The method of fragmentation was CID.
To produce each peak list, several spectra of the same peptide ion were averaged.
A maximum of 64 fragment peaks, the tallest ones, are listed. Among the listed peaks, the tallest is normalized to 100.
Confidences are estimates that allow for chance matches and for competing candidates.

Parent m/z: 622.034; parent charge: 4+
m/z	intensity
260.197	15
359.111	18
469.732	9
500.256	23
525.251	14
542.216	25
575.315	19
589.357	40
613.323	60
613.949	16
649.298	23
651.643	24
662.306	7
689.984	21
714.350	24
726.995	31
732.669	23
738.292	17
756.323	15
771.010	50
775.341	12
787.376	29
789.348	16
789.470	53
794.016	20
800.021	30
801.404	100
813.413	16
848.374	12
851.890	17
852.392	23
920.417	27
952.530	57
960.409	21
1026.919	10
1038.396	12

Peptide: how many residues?
The peptide is 20 residues long.

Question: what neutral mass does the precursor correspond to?
Mass (neutral) 2484.107 Da, computed as (m/z − 1.00728) × 4.

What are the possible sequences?
SSDQDLHEYITEEHPEWEIK
Certainty: 0.99

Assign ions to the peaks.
{"801.404": "y6", "771.010": "y18(3+)", "800.021": "y19(3+)", "787.376": "y12(2+)", "920.417": "y14(2+)", "542.216": "internal PEWE", "651.643": "y15(3+)", "649.298": "y10(2+)", "732.669": "y17(3+)", "852.392": "y13(2+) 13C", "689.984": "y16(3+)", "575.315": "y4", "359.111": "internal DQD", "851.890": "y13(2+)", "613.949": "y14(3+)", "260.197": "y2", "525.251": "y12(3+)", "469.732": "y7(2+)"}

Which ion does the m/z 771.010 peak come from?
Ion: y18(3+). m/z: 771.010. Corresponds to the last 18 residues (DQDLHEYITEEHPEWEIK), charge 3+.

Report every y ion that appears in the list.
y2, y4, y6, y7, y10, y12, y13, y14, y15, y16, y17, y18 and y19.

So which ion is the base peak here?
The ion y6 accounts for m/z 801.404: the last 6 residues (PEWEIK), charge 1+.